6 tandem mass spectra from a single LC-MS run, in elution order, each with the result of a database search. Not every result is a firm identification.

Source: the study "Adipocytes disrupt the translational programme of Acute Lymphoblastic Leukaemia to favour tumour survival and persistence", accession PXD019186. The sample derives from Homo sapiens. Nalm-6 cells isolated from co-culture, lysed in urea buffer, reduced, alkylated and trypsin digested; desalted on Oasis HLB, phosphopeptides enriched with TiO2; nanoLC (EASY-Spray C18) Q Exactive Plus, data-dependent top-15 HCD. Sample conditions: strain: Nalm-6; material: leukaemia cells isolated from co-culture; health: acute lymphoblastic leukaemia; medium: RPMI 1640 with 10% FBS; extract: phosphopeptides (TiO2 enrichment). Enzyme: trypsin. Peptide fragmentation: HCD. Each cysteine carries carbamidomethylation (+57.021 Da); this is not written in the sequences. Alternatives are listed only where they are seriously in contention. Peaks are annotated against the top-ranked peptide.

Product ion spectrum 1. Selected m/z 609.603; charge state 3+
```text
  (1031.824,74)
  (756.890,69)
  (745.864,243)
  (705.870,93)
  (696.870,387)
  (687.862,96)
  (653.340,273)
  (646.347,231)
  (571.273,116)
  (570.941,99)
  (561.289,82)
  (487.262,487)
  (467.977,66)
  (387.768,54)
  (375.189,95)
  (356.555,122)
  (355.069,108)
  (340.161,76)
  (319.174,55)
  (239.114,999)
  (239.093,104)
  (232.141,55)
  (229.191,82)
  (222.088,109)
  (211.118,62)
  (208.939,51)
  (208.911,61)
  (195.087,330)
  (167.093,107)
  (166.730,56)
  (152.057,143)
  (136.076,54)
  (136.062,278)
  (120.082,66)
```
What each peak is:
a2: 211.12
y2: 232.14
b2: 239.11
y3: 319.17
b3: 340.16
y5: 487.26
y7-H3PO4: 653.34
y15-H3PO4++: 745.86
Potential peptides:
  THTTALAGRS(+79.97)PS(+79.97)PASGR [70%]
  THTT(+79.97)ALAGRSPS(+79.97)PASGR [15%]

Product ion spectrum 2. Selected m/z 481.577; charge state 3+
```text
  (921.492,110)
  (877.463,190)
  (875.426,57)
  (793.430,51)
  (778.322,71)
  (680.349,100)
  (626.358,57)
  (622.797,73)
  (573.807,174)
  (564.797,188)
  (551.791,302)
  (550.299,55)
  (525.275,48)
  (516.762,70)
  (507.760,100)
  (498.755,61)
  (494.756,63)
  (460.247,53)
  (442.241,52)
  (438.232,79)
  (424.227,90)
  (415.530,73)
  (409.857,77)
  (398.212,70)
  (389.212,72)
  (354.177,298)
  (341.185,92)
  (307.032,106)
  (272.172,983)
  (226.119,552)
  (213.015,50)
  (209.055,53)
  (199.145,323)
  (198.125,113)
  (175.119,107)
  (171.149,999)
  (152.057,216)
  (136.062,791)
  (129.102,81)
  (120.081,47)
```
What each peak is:
a2: 171.15
y1: 175.12
internal PQ-CO: 198.13
b2: 199.15
internal PQ: 226.12
y2: 272.17
internal PQQ: 354.18
y10+++: 415.53
y4-H3PO4: 442.24
y9-H3PO4++: 525.28
y10-H3PO4++: 573.81
y10++: 622.80
y6-H3PO4: 680.35
y6: 778.32
y7-H3PO4: 793.43
y8-H3PO4: 921.49
Potential peptides:
  VVPQQITHTS(+79.97)PR [60%]
  VVPQQIT(+79.97)HTSPR [35%]
  VVPQQITHT(+79.97)SPR [5%]

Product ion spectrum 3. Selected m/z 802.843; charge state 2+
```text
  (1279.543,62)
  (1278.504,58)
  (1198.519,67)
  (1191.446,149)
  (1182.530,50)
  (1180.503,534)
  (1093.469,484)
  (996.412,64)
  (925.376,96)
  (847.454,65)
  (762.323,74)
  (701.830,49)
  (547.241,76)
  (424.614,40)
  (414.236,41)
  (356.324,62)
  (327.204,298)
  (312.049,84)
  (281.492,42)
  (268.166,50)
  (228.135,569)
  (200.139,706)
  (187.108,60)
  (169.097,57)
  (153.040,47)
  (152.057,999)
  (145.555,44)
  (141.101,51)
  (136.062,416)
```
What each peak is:
internal PA-CO: 141.10
internal PA: 169.10
internal VS: 187.11
a2: 200.14
b2: 228.14
b3: 327.20
b4: 414.24
y9-H3PO4++: 547.24
y6-H3PO4: 762.32
y9-H3PO4: 1093.47
y10-H3PO4: 1180.50
y9: 1191.45
Potential peptides:
  NLVSPAYCTQES(+79.97)R [70%]
  NLVSPAYCT(+79.97)QESR [25%]

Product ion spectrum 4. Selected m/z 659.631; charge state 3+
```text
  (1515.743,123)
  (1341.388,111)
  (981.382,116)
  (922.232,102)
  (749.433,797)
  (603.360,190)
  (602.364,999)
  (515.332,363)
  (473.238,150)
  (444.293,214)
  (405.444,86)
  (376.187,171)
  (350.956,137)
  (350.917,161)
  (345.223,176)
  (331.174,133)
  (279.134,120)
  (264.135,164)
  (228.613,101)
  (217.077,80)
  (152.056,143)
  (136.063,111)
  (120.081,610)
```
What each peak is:
immonium F: 120.08
b3-H3PO4: 264.14
y3: 345.22
y4: 444.29
y5: 515.33
y6: 602.36
y7: 749.43
Potential peptides:
  S(+79.97)PPACSSSSSSLFSAVVAR [50%]
  SPPACSSSSS(+79.97)SLFSAVVAR [5%]
  SPPACS(+79.97)SSSSSLFSAVVAR [5%]
  SPPACSSSS(+79.97)SSLFSAVVAR [5%]

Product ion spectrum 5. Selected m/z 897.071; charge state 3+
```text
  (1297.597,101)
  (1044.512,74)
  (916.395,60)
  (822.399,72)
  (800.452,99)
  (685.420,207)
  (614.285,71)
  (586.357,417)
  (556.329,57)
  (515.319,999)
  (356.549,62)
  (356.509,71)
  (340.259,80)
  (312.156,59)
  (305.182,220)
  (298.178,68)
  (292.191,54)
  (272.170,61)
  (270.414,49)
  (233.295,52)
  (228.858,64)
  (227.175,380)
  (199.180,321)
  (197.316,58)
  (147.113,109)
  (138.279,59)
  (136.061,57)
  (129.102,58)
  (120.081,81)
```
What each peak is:
immonium F: 120.08
y1-H2O: 129.10
y1: 147.11
a2: 199.18
b2: 227.18
internal PLS: 298.18
y3: 305.18
b3: 340.26
y5: 515.32
b5: 556.33
y6: 586.36
y7: 685.42
y8: 800.45
y10: 1044.51
Potential peptides:
  LILTDSGSAPTFCS(+79.97)DDEDVAPLSAK [35%]
  LILTDSGS(+79.97)APTFCSDDEDVAPLSAK [25%]
  LILTDSGSAPT(+79.97)FCSDDEDVAPLSAK [15%]
  LILTDS(+79.97)GSAPTFCSDDEDVAPLSAK [15%]

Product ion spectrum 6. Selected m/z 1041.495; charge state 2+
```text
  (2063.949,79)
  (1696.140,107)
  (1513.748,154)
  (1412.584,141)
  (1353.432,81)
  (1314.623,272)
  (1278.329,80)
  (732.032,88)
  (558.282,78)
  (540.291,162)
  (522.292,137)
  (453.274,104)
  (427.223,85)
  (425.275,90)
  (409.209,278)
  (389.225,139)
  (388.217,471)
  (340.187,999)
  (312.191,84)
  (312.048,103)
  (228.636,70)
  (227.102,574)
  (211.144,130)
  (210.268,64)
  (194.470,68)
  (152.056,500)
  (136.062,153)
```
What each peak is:
b2: 211.14
internal PE: 227.10
a3: 312.19
b3: 340.19
y4: 388.22
a4: 425.28
b4: 453.27
b5-H2O: 522.29
y6-H3PO4: 558.28
y13-NH3: 1412.58
Potential peptides:
  IPEISIQDMTAQVTS(+79.97)PSGK [80%]
  IPEISIQDMTAQVT(+79.97)SPSGK [5%]